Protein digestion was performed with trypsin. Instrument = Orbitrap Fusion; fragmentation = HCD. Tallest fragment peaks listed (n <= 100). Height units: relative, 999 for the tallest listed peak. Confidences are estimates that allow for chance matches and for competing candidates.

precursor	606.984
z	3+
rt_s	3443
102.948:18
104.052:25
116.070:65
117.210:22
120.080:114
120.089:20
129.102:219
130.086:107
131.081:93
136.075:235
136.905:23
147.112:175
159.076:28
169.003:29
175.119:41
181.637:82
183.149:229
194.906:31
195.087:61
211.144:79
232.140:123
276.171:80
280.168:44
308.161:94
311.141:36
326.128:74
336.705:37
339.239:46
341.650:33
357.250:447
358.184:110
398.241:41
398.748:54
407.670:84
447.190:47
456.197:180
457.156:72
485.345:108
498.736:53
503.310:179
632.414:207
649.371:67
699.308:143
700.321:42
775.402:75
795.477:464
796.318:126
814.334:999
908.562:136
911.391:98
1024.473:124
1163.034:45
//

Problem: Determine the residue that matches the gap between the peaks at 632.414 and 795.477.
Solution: Taking the difference yields 163.063, in agreement with tyrosine (Y), residue mass 163.063.

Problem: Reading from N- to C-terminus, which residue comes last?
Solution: Residue: lysine (K).

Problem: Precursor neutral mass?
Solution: Neutral mass: 1817.930 Da; formula: (m/z − 1.00728) × 3.

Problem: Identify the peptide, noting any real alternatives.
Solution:
#1 SNRPEDDPLYFKPIK (99%)

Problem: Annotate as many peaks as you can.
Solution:
imm. F	120.080
y1-18	129.102
y1-17	130.086
imm. Y	136.075
y1	147.112
int PL-28	183.149
int PL	211.144
int FK	276.171
int YF	311.141
y3-18	339.239
y3	357.250
b3	358.184
y6(2+)	398.241
b7(2+)	407.670
b8-18(2+)	447.190
b8(2+)	456.197
int PEDD	457.156
y4	485.345
y8(2+)	503.310
y5	632.414
int PLYFK	649.371
b6	699.308
y6	795.477
b7-18	796.318
b7	814.334
y7	908.562
b8	911.391
b9	1024.473

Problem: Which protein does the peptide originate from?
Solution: RING-type E3 ubiquitin transferase (At1g52780, F4IEK8), residues 705 to 719; the same sequence is also encoded elsewhere (other genes: 4).

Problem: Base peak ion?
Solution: Peak at m/z 814.334, assigned b7: the first 7 residues (SNRPEDD), charge 1+.